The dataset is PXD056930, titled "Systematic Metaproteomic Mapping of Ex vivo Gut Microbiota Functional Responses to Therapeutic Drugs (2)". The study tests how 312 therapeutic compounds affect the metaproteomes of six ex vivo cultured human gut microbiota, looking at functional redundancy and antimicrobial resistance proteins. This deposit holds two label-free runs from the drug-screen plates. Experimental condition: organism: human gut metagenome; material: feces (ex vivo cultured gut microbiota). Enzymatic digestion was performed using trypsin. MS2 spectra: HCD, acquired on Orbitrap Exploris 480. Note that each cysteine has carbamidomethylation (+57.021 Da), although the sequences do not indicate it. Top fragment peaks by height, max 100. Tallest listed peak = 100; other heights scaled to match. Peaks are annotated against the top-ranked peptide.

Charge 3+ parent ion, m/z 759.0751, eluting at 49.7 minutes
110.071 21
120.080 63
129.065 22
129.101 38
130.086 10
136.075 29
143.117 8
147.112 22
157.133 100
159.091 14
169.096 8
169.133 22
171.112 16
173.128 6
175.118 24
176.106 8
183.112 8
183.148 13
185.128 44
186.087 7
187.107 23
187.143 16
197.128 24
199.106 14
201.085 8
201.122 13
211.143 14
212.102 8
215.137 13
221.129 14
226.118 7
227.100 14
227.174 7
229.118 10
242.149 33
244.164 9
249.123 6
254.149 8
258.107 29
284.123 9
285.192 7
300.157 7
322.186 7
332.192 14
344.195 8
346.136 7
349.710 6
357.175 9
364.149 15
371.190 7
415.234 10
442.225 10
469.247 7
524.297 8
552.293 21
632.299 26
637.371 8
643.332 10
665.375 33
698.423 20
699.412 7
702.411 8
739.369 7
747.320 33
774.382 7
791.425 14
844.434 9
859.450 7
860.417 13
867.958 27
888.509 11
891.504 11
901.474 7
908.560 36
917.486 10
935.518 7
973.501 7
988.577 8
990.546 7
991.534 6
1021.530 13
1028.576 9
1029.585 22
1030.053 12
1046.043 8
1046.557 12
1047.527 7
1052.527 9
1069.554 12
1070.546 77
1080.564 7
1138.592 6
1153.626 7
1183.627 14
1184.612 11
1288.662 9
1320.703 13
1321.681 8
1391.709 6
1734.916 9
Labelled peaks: y1 +K at 147.112 | y3 +GQ at 332.192 | y6 +GQD at 632.299 | y7 +N(deam) at 747.320 | y8 +I at 860.417 | y9 +L at 973.501 | y10 +P at 1070.546 | y11 +L at 1183.627 | y12 +H at 1320.703 | y13 +A at 1391.709 | y16 +PVF at 1734.916 | y16++ at 867.958 | y17++ +V at 917.486 | y20++ +GAE at 1046.043 | b2 +AL at 185.128 | b3 +G at 242.149 | b5 +AE at 442.225 | y1-H2O at 129.101 | y1-NH3 at 130.086 | y10-H2O at 1052.527 | y16-NH3++ at 859.450 | a2 at 157.133 | internal GAE at 258.107 | internal AEV at 300.157 | internal AHL at 322.186 | internal PVF at 344.195 | internal GAEV at 357.175 | internal LGAE at 371.190 | internal PVFA at 415.234 | internal PVFAH at 552.293 | internal PVFAHL at 665.375 | imm(H) at 110.071 | imm(F) at 120.080
Candidates: {"ALGAEVPVFAHLPLIN(deam)GQDGQK": 0.99}
Modifications: deamidation on N16
Precursor mass error: +1.2 ppm
Bonds covered: 14 of 21
Neutral mass: 2274.203 Da